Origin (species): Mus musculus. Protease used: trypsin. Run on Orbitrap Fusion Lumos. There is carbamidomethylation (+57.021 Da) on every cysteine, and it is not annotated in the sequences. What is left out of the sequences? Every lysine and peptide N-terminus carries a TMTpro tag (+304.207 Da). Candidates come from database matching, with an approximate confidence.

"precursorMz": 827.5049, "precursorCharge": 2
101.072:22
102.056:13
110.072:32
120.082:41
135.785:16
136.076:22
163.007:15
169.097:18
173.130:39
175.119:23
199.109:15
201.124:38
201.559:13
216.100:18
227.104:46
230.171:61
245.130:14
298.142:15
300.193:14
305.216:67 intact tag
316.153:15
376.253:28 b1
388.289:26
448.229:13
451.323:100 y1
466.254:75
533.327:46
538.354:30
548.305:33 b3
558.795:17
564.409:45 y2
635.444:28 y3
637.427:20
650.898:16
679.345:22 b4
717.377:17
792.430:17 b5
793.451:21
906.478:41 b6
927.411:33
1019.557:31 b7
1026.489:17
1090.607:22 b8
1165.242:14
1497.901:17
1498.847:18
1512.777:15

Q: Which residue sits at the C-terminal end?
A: K (lysine).

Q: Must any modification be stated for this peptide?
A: No, nothing to report.

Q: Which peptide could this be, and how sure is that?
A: AGDMLNLALK (high, 90%)